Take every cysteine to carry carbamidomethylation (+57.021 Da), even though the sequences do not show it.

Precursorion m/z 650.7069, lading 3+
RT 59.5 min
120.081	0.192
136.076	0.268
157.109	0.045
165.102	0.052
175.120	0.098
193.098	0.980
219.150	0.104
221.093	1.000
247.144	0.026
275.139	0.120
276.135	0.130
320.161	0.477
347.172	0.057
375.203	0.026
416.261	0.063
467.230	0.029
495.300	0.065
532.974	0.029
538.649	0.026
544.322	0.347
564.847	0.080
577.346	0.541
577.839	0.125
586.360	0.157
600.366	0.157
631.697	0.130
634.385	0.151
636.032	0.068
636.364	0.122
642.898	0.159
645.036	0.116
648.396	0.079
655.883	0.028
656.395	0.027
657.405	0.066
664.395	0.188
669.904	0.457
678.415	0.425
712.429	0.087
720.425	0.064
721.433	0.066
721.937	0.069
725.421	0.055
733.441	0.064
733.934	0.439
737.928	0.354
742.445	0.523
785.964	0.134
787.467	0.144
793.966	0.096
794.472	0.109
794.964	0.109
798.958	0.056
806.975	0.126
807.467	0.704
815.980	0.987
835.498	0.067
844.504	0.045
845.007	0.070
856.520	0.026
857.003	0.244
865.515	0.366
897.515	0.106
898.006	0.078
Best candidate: GYVFQAITLTRQRLAGR [99%]
Mods: none; Formula: C87H144N28O23; Calculated mass: 1949.0959 Da; Precursor error: +1.5 ppm; Explained intensity: 77%; From protein: Uroporphyrinogen decarboxylase (UROD, P06132); Position in protein: 132-148; Neutral mass: 1949.099 Da; Order not shown by the fragments: T8-T10, R11-R13, L14-G16
Fragment assignments: y1 (175.120), y4 (416.261), y7 (856.520), y10 2+ (586.360), y11 2+ (642.898), y12 2+ (678.415), y13 2+ (742.445), y14 2+ (815.980), y14 3+ (544.322), y15 2+ (865.515), y16 3+ (631.697), b2 (221.093), b3 (320.161), b4 (467.230), y1-H2O (157.109), y10-H2O 2+ (577.346), y10-NH3 2+ (577.839), y11-NH3 2+ (634.385), y12-NH3 2+ (669.904), y13-H2O 2+ (733.441), y13-NH3 2+ (733.934), y14-H2O 2+ (806.975), y14-NH3 2+ (807.467), y15-NH3 2+ (857.003), a2 (193.098), precursor-NH3 3+ (645.036), internal-VF-CO (219.150), internal-VF (247.144), internal-FQ (276.135), internal-FQA (347.172), internal-VFQ (375.203), imm. F (120.081), imm. Y (136.076)

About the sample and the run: This one is from Homo sapiens. The fragmentation method was HCD.